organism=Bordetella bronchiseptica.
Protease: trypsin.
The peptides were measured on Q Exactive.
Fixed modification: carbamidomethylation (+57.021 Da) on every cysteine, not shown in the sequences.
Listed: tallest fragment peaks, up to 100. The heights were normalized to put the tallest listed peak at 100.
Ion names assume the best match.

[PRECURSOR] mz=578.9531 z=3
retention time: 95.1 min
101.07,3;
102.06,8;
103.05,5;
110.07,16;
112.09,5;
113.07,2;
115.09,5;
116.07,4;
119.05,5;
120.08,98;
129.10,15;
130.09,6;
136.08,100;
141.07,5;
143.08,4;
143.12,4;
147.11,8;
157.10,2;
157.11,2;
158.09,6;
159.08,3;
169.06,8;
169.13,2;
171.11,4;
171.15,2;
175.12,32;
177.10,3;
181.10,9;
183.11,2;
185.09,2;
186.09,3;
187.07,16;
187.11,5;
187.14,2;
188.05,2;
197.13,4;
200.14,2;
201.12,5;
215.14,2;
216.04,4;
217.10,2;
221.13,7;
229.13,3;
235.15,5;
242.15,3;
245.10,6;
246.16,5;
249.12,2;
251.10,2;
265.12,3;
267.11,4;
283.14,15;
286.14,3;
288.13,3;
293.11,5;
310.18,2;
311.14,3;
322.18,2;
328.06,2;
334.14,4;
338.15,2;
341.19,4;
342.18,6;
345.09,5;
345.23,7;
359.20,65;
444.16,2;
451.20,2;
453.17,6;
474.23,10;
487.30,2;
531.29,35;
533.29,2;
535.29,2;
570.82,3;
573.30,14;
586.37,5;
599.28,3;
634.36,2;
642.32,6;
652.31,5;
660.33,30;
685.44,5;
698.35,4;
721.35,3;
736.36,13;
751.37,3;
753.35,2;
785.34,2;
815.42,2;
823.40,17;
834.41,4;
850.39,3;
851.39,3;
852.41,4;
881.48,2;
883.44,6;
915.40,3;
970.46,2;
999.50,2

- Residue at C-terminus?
  Arginine, R.

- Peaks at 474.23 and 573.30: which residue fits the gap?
  The spacing of 99.07 matches valine (V), whose residue mass is 99.07.

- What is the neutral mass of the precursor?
  That works out to 1733.837 Da: (m/z − 1.00728) × 3.

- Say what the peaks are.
  imm(E) = 102.06, imm(H) = 110.07, imm(R-NH3) = 112.09, imm(F) = 120.08, imm(Y) = 136.08, PS-CO internal = 157.10, y1-H2O = 157.11, y1-NH3 = 158.09, y1 = 175.12, b2-NH3 = 183.11, PS internal = 185.09, b2 = 200.14, VT internal = 201.12, TF-CO internal = 221.13, TF internal = 249.12, HE internal = 267.11, FY-CO internal = 283.14, ADV internal = 286.14, FY internal = 311.14, HEA internal = 338.15, y3-H2O = 341.19, y3-NH3 = 342.18, y3 = 359.20, HEAD internal = 453.17, y4 = 474.23, y5 = 573.30, b6 = 652.31, y6 = 736.36, b7 = 751.37, y14-H2O++ = 823.40, b8-H2O = 834.41, b8 = 852.41, y7 = 883.44, b9 = 999.50

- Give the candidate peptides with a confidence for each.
  1) AKHEADVTFYVDPSR: 99%
Likely interfering peptide: EGFYEGEVAR (2+, m/z 578.77): b2 = 187.07, y2 = 246.16, b3 = 334.14, y3 = 345.23, y5 = 531.29, y6 = 660.33, y8 = 970.46